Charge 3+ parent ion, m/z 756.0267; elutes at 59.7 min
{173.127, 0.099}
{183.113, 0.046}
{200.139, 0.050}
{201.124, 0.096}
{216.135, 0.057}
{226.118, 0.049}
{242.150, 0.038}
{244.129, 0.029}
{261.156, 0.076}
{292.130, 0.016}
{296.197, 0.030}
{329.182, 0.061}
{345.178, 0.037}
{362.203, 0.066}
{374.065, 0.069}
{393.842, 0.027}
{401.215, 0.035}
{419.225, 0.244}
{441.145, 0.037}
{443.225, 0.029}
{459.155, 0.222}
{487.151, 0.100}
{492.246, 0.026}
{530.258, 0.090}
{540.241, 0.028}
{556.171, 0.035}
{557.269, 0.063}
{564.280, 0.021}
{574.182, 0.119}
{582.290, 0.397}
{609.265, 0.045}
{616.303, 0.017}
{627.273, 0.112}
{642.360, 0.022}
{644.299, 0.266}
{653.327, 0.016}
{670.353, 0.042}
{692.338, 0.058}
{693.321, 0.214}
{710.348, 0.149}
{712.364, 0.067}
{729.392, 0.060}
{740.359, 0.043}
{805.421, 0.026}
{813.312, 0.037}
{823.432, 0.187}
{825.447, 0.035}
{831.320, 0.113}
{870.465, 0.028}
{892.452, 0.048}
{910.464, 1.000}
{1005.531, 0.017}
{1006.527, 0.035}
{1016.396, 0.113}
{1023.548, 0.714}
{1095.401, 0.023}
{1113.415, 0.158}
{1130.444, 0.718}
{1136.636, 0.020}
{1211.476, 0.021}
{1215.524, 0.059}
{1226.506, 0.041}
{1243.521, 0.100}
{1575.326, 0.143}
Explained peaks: y2 = 261.156; y3 = 362.203; y4 = 419.225; y5 = 582.290; y6 = 710.348; y7 = 823.432; y8 = 910.464; y9 = 1023.548; y10 = 1136.636; b3 = 374.065; b4 = 487.151; b5 = 574.182; b7 = 831.320; b9 = 1016.396; b10 = 1130.444; b11 = 1243.521; y2-NH3 = 244.129; y3-NH3 = 345.178; y4-H2O = 401.215; y5-H2O = 564.280; y6-H2O = 692.338; y6-NH3 = 693.321; y7-H2O = 805.421; y8-H2O = 892.452; y9-H2O = 1005.531; y9-NH3 = 1006.527; b5-H2O = 556.171; b7-H2O = 813.312; b10-NH3 = 1113.415; b11-NH3 = 1226.506; a4 = 459.155; a11 = 1215.524; internal-IS-CO = 173.127; internal-IS-H2O = 183.113; internal-IS = 201.124; internal-SK = 216.135; internal-LQ = 242.150; internal-QY = 292.130; internal-SLQ = 329.182; internal-KEGQ = 443.225; internal-SLQY = 492.246
Top hit: C(+39.99)DDISKEGQNIISLQYGTNK (leaning, 70%)
Precursor neutral mass: 2265.058 Da

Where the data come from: The material is from Schistosoma mansoni. Experimental condition: material: esophageal fragment; time: adult, 45 days after mouse infection. The protein sample was treated with trypsin for digestion.